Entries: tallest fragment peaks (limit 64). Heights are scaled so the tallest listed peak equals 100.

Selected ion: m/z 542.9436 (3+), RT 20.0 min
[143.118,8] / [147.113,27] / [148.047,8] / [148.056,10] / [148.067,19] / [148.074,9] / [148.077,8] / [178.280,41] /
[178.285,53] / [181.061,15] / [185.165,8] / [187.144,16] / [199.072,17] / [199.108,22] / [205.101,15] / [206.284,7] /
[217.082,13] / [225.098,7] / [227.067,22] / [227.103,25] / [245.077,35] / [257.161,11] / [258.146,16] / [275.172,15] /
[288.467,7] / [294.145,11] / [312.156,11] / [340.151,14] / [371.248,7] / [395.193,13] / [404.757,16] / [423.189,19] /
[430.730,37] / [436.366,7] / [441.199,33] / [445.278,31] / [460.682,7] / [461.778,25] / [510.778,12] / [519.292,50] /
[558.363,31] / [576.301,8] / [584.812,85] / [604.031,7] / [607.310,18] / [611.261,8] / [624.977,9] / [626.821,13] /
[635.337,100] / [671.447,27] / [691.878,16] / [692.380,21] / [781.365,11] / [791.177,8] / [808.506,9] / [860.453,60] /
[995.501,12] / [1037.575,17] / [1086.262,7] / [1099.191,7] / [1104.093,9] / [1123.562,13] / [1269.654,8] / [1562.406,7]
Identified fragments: 147.113: y1 +K, 275.172: y2 +Q, 445.278: y4 +GL, 558.363: y5 +L, 671.447: y6 +L, 808.506: y7 +H, 404.757: y7++, 461.778: y8++ +N, 1037.575: y9 +D, 519.292: y9++, 584.812: y10++ +M, 635.337: y11++ +T, 691.878: y12++ +L, 245.077: b2 +ED, 257.161: y2-H2O, 258.146: y2-NH3, 510.778: y9-NH3++, 576.301: y10-NH3++, 626.821: y11-NH3++, 227.067: b2-H2O, 340.151: b3-H2O, 441.199: b4-H2O, 217.082: a2, 692.380: y12++ 13C
Matches:
1. EDLTMDNHLLGLQK [secure, 99%]
Modified residues: none
Elemental formula: C69H115N19O24S
Mass error: +0.4 ppm
Share of listed intensity explained: 52%
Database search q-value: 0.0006
Observed mass: 1625.809 Da

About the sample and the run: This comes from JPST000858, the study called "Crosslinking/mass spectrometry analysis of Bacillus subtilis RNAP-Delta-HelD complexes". The sample: organism: Bacillus subtilis; material: purified RNA polymerase complex; genotype: RNAP from helD and rpoE (delta) deletion strain; treatment: HelD added; extract: SEC-enriched crosslinked peptides; fraction: SEC fraction 5. The proteins underwent trypsin digestion. Mass spectrometer: Orbitrap Fusion Lumos.